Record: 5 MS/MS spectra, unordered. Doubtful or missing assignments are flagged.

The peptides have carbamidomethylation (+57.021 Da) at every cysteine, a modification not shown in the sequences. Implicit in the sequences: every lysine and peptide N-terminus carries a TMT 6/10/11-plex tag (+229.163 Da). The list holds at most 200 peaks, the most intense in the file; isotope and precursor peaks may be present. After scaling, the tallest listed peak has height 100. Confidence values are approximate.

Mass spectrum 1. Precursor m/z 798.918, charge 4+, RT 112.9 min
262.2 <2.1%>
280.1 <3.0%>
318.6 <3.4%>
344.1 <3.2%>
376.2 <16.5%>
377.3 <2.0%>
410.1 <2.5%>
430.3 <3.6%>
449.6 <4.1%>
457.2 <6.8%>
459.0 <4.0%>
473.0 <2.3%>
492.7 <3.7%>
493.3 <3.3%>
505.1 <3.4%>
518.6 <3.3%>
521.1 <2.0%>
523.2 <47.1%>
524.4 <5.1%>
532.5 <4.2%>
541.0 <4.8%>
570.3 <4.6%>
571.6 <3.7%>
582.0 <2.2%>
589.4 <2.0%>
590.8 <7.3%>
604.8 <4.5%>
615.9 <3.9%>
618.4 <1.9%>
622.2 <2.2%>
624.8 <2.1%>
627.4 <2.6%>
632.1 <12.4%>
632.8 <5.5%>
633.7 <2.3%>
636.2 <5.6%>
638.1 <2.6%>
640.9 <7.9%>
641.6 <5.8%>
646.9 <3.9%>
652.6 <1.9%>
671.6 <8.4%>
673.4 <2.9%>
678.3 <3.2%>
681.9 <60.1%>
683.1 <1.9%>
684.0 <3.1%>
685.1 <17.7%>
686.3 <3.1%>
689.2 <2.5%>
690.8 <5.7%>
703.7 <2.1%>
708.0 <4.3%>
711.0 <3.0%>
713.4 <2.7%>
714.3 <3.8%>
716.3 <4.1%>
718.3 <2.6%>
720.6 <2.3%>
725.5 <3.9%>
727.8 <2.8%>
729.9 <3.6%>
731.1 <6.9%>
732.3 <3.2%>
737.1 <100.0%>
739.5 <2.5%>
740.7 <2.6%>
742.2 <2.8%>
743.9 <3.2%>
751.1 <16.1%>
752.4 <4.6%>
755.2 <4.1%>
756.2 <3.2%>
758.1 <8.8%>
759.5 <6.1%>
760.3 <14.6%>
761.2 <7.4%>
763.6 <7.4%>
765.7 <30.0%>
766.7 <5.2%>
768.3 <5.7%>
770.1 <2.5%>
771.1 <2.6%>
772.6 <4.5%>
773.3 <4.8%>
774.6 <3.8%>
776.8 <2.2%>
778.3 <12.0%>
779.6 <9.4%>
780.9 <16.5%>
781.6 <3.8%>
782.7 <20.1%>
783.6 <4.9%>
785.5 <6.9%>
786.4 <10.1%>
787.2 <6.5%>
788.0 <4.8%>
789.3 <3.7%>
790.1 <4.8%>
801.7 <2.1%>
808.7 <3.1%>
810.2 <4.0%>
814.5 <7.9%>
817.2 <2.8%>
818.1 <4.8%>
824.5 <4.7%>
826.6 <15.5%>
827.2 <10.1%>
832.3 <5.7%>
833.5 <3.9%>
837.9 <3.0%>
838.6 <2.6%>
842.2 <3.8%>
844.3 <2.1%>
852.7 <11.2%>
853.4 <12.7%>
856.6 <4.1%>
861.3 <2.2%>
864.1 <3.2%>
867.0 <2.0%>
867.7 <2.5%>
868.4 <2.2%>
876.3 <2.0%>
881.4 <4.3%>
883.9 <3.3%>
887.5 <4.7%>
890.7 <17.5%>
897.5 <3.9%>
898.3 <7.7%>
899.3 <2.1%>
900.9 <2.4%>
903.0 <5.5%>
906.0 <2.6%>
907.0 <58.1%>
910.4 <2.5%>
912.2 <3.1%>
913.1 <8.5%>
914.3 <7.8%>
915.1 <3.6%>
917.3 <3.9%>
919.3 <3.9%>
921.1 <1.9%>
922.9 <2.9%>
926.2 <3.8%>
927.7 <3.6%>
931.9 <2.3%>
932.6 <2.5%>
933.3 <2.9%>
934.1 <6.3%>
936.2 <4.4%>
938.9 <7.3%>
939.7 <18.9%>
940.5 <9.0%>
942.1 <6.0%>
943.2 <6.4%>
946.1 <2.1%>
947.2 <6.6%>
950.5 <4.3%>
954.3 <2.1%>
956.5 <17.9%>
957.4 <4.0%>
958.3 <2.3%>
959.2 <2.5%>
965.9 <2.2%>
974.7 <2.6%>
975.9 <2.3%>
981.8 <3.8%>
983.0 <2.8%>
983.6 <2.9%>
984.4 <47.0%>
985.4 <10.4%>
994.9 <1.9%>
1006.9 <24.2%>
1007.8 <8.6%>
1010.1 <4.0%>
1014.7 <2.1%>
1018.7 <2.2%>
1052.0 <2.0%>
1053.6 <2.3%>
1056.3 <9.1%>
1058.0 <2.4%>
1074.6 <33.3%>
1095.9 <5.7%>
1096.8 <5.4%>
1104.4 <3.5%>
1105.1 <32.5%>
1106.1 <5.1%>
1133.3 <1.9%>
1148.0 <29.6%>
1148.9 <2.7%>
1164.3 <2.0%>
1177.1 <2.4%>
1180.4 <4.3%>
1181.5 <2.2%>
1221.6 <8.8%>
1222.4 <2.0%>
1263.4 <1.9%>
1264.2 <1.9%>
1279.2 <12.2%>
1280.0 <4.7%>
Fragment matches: y1 +K at 376.2, y2 +M(+15.99) at 523.2, y4 +DL at 751.1, y12^2 at 826.6, y13^2 +C at 907.0, y14^2 +V at 956.5, y15^2 +T at 1006.9, y15^3 at 671.6, y16^2 +V at 1056.3, y17^2 +P at 1105.1, y17^3 at 737.1, b1 +N at 344.1, b2 +L at 457.2, b3 +L at 570.3, b4 +D at 685.1, b7 +IDA at 984.4, b18^2 at 1074.6, b19^2 +F at 1148.0, b20^2 +F at 1221.6, b21^2 +D at 1279.2, y1 M+1 at 377.3, y2 M+1 at 524.4, b4 M+1 at 686.3, b7 M+1 at 985.4
Best match: NLLDIDAPVTVCGDIHGQFFDLM(+15.99)K (0.99)
Chemical formula: C137[13C]8H228N32[15N]2O42S2 | Calculated monoisotopic mass: 3191.6401 Da | Cleavages seen: 16 of 23 | From protein: Protein phosphatase 3 catalytic subunit alpha (Ppp3ca, P63328) | Residues: 77-100 | Species: Mus musculus | Observed mass: 3191.643 Da

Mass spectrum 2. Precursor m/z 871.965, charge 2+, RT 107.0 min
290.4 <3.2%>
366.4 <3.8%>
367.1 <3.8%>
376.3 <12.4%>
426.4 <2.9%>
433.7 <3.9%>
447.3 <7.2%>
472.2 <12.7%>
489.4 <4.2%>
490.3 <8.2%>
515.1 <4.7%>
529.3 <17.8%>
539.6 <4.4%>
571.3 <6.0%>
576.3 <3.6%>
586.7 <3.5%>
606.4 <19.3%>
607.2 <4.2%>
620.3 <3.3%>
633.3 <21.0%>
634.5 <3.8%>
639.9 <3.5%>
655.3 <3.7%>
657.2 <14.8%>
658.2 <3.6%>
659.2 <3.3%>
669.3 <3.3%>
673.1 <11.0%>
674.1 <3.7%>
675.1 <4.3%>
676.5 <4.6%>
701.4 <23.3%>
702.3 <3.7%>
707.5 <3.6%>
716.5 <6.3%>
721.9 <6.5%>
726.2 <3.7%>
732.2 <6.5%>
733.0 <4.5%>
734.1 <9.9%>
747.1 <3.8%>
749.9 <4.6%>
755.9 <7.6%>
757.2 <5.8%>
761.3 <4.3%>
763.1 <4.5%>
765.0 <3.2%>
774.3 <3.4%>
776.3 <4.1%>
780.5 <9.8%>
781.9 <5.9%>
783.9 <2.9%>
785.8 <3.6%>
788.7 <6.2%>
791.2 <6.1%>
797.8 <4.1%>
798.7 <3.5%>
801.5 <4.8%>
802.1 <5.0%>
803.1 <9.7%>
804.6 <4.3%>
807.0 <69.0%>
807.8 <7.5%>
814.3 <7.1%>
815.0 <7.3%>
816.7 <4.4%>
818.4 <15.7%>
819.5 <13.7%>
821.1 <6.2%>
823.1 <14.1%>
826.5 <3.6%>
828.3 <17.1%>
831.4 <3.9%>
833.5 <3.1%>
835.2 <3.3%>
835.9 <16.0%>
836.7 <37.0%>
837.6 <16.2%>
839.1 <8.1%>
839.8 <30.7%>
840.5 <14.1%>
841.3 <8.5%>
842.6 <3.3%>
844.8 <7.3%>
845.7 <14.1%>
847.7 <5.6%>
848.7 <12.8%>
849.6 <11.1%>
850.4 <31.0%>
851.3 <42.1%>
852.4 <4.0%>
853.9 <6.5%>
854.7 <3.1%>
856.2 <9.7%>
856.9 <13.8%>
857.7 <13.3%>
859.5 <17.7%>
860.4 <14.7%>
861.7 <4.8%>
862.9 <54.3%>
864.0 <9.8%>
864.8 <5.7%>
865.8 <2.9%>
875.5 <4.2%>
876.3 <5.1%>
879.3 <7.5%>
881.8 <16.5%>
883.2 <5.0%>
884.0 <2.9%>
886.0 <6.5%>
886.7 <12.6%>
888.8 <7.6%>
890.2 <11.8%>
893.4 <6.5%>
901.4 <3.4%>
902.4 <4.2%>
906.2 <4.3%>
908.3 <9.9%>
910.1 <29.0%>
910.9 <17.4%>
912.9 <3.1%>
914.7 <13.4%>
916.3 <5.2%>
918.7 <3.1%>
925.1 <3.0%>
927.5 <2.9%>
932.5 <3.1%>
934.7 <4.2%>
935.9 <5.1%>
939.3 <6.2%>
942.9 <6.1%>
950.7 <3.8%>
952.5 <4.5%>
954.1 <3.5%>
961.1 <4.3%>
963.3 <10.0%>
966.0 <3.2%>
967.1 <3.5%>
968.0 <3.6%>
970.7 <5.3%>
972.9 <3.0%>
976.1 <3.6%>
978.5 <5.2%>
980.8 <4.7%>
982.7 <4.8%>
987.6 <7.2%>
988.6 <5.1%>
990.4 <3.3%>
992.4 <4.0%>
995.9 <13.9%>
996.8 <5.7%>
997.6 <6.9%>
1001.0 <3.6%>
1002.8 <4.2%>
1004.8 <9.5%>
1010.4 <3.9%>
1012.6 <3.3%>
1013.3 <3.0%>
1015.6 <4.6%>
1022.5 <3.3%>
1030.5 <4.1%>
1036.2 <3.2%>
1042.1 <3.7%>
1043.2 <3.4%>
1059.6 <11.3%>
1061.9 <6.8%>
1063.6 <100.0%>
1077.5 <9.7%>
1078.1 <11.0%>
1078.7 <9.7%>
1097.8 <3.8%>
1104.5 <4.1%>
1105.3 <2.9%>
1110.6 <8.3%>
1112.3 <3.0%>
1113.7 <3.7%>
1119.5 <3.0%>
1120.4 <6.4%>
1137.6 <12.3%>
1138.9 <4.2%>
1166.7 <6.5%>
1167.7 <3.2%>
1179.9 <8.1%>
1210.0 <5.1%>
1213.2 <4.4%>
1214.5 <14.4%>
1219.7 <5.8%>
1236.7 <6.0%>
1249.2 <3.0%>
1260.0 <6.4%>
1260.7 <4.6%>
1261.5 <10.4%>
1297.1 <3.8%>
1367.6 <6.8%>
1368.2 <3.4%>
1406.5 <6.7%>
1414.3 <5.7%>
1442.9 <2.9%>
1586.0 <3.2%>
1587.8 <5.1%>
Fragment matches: y1 +K at 376.3, y3 +VM at 606.4, y8 at 1214.5, b3 +ALD at 529.3, b6 +TMN at 875.5, b7 +F at 1022.5, b8 +D at 1137.6, b9 +V at 1236.7, b10 +M at 1367.6, y2-NH3 at 490.3, y5-NH3 at 851.3, b8-H2O at 1119.5, parent-H2O^2 at 862.9, y3 M+1 at 607.2, y5-NH3 M+1 at 852.4
Best match: ALDTMNFDVMK (0.40)
Observed mass: 1741.915 Da

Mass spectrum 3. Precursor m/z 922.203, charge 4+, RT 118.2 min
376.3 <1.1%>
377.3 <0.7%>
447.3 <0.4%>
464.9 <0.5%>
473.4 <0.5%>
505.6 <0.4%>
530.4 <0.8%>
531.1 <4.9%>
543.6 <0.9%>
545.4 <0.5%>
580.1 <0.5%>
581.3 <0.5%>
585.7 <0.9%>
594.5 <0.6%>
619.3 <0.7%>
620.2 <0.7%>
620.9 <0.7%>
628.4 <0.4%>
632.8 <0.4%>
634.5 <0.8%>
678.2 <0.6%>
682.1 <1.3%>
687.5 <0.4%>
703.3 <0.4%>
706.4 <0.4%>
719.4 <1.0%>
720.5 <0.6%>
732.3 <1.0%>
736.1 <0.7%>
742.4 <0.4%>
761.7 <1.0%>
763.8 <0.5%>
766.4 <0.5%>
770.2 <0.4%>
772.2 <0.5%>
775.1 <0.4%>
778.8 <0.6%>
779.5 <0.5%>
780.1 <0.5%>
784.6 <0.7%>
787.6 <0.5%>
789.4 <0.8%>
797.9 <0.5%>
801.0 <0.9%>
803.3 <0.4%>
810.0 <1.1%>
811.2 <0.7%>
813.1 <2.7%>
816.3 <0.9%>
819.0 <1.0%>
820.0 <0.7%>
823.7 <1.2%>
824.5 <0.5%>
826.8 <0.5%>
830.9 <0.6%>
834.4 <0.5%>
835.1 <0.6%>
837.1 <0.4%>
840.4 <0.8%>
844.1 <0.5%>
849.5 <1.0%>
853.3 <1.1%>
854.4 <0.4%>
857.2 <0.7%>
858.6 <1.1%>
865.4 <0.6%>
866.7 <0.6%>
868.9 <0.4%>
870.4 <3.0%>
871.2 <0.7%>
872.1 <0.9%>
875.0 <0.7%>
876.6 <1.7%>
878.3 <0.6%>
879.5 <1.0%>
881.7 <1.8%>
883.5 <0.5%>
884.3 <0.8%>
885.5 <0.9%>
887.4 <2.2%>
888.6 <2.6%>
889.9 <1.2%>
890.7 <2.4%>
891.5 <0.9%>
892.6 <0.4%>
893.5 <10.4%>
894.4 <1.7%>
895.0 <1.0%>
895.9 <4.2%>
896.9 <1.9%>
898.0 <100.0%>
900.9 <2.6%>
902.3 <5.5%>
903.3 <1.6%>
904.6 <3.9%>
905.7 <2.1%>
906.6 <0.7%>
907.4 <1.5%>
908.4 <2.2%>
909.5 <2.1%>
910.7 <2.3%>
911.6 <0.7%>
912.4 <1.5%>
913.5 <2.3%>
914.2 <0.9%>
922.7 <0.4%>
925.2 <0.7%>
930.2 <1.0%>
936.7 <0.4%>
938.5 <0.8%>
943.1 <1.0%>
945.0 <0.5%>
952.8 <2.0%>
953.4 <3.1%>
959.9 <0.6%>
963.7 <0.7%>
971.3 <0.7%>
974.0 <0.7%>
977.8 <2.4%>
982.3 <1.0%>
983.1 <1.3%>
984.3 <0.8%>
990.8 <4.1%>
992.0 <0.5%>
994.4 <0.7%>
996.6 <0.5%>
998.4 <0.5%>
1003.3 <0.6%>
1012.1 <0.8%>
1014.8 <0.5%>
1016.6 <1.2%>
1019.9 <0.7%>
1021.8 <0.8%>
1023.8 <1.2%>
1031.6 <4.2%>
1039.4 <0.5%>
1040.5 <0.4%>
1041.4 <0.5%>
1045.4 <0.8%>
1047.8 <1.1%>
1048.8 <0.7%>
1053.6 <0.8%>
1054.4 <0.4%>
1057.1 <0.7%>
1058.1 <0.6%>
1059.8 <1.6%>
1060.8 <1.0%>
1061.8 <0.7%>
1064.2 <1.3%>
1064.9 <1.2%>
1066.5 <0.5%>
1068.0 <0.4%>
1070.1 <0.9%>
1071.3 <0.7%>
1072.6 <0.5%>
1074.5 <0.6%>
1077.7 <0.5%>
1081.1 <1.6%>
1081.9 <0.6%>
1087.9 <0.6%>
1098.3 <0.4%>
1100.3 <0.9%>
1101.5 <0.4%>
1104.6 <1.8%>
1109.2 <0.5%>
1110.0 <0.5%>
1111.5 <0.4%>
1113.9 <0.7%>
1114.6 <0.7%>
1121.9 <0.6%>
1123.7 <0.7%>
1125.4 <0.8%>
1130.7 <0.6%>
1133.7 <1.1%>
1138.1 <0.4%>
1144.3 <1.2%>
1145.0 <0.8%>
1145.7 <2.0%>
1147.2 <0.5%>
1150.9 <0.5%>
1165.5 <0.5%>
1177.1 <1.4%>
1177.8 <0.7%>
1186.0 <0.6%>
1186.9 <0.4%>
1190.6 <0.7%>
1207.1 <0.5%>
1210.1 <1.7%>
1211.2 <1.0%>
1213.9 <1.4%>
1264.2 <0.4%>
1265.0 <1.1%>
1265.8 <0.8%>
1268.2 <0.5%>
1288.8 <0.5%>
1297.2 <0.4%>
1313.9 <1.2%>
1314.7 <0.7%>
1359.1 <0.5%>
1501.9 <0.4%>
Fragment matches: y14^2 at 1031.6, b4 at 888.6, b6^2 +GD at 531.1, b11^2 at 813.1, b16^2 at 1145.7, y21-H3PO4^3 at 900.9, b22-H3PO4^3 at 990.8, parent-H3PO4^4 at 898.0
Best match: FKGPGDTSNFDDYEEEEIRVS(+79.97)INEK (0.90)
Chemical formula: C150[13C]12H249N35[15N]3O57P | Calculated monoisotopic mass: 3684.7805 Da | Cleavages seen: 4 of 24 | From protein: cAMP-dependent protein kinase catalytic subunit alpha (Prkaca, P05132) | Residues: 319-343 | Species: Mus musculus | Observed mass: 3684.783 Da

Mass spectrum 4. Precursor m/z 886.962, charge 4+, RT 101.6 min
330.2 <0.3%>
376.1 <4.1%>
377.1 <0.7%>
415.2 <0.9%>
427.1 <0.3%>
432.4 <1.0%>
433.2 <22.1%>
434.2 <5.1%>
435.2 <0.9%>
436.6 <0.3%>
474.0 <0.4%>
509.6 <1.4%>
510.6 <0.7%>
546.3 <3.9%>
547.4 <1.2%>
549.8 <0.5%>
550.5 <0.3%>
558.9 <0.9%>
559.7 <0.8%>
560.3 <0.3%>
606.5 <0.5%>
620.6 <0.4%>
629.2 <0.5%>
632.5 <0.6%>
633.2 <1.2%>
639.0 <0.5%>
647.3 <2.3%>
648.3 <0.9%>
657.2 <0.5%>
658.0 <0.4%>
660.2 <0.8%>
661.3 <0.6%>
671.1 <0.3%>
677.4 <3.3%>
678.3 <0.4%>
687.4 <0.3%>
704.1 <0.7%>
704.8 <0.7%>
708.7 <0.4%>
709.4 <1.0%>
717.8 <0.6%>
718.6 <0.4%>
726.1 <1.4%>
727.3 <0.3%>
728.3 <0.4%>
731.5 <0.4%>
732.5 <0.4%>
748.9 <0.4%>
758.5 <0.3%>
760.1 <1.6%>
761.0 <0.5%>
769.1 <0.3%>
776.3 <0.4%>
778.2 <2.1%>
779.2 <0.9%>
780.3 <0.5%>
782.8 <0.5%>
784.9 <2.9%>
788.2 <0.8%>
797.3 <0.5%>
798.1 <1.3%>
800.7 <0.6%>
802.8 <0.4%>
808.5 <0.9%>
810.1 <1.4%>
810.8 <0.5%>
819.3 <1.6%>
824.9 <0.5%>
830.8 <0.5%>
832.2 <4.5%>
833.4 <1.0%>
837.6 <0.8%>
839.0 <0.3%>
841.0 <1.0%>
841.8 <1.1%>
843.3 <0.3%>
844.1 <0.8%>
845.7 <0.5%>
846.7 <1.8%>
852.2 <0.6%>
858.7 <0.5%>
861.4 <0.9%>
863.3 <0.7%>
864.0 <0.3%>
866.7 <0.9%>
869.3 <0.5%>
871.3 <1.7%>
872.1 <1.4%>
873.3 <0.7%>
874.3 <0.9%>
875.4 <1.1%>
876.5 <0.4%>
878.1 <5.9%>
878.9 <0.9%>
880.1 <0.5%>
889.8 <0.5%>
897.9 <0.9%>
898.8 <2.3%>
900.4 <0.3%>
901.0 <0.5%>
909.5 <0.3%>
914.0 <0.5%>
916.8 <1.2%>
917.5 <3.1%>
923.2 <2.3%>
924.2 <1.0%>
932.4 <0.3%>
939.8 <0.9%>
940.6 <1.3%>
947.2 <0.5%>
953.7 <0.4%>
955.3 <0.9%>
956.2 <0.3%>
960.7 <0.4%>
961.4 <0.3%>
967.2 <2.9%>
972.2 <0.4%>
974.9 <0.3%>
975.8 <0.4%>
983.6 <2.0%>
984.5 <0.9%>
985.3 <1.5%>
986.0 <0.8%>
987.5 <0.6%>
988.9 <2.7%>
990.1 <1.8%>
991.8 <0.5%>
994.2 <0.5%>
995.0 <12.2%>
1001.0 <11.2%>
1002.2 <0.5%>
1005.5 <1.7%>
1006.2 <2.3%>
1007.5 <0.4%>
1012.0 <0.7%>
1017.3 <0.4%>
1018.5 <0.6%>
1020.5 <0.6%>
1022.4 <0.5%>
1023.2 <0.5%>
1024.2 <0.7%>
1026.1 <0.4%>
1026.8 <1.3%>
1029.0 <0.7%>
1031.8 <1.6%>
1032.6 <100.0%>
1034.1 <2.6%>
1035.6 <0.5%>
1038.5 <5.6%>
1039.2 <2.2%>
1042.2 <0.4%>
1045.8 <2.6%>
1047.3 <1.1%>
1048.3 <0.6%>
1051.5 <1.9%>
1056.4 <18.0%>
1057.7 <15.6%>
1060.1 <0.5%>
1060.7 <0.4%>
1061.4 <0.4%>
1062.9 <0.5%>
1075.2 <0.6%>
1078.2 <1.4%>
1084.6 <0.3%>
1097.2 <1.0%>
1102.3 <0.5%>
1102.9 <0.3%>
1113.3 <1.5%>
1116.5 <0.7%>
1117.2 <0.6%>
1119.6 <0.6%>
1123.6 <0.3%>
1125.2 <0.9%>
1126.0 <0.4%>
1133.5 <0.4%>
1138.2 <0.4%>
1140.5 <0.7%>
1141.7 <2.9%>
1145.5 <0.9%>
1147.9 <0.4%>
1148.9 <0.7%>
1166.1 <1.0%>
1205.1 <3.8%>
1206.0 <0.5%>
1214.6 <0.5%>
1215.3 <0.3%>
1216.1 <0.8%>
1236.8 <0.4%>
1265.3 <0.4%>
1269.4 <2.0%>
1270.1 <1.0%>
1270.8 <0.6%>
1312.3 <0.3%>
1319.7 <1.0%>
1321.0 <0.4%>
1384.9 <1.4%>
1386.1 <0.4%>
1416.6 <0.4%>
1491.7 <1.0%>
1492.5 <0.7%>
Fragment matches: y1 +K at 376.1, y16^2 at 1056.4, y18^2 +GN at 1141.7, y1 M+1 at 377.1
Best match: SGRFGGNPGGFGNQVHLIS(+79.97)NVYGRSTSLK (0.15); else SGRFGGNPGGFGNQVHLISNVYGRS(+79.97)TSLK (0.15); else SGRFGGNPGGFGNQVHLISNVYGRSTS(+79.97)LK (0.10); else SGRFGGNPGGFGNQVHLISNVYGRST(+79.97)SLK (0.05)
These differ only in where the modification sits.
Observed mass: 3543.819 Da

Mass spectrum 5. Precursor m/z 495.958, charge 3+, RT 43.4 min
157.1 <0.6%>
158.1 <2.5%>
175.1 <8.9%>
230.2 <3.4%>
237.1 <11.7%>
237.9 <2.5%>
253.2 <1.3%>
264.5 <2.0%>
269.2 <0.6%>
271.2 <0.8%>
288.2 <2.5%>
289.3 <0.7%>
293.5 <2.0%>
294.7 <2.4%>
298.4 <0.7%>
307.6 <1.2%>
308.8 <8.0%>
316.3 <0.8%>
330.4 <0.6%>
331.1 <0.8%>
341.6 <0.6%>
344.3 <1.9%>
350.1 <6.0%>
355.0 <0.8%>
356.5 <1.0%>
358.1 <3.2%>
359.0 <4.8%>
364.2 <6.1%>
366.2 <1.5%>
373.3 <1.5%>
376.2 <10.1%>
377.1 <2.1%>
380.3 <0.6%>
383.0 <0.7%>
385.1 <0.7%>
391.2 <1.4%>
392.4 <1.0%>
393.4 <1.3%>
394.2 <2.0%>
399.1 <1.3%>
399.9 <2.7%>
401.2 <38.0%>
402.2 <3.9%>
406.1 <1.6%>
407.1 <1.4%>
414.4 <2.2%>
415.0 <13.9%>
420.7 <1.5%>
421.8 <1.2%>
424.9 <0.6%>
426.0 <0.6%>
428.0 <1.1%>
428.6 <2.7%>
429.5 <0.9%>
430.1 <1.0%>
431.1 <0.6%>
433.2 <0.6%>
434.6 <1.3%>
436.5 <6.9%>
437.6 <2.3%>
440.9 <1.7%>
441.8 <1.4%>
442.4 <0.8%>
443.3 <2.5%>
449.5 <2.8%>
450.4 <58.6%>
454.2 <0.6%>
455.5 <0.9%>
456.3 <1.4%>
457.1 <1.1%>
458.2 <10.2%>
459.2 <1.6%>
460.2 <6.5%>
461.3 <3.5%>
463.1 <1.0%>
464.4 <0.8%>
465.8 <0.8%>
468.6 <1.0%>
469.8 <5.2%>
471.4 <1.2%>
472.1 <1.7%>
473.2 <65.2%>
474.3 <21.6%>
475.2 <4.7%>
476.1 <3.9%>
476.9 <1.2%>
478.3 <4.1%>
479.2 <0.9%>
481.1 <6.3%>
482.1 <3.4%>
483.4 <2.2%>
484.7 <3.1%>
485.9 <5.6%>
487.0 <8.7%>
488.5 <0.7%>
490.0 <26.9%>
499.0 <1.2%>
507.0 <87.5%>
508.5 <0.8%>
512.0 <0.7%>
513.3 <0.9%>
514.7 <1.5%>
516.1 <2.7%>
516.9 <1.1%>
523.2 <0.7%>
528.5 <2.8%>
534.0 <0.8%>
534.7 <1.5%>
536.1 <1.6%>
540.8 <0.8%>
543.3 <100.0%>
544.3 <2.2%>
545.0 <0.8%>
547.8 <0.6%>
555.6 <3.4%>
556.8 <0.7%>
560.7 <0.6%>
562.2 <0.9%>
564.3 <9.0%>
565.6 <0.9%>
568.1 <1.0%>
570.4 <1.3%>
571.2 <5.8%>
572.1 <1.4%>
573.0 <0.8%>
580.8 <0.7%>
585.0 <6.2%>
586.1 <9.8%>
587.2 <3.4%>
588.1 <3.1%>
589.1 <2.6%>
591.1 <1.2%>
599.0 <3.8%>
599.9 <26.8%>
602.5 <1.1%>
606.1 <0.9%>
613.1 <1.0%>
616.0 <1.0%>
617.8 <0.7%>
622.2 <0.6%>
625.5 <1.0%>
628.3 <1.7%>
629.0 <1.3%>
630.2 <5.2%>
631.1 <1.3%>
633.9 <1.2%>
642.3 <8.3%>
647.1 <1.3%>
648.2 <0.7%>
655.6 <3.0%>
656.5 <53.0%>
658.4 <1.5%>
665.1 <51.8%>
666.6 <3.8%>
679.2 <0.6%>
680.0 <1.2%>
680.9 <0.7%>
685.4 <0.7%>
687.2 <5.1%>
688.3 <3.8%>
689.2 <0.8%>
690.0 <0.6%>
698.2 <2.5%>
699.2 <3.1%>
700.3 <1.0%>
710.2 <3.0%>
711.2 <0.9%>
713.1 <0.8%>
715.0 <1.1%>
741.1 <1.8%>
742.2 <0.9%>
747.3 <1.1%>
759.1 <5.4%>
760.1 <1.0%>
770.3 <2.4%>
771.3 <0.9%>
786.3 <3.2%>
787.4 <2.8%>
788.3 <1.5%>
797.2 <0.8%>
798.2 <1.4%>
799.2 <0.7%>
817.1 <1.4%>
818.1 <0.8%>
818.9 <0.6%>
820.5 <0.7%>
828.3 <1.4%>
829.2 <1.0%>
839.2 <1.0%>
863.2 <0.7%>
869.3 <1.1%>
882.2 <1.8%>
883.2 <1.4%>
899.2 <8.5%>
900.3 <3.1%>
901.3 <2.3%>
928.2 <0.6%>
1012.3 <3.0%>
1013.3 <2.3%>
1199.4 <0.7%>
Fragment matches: y1 +R at 175.1, y2 +L at 288.2, y3 +L at 401.2, y5 +ND at 630.2, y9^2 at 564.3, b1 +E at 359.0, b3 +VL at 571.2, b6^2 +REN at 485.9, b8^2 +DL at 599.9, b9^2 +L at 656.5, y1-NH3 at 158.1, b2 or y7^2 at 458.2, b7^2 or a3 at 543.3, parent-H2O^3 at 490.0, y3 M+1 at 402.2, b3 M+1 at 572.1, y5 M+1 at 631.1
Best match: EVLRENDLLR (0.90)
Chemical formula: C61[13C]4H113N18[15N]O20 | Calculated monoisotopic mass: 1484.8514 Da | Cleavages seen: 7 of 9 | Observed mass: 1484.852 Da

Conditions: In terms of species, the sample is from Mus musculus. Proteins were proteolysed with trypsin. Fragmented by CID. The fragment scans are low resolution (about ±0.5 m/z).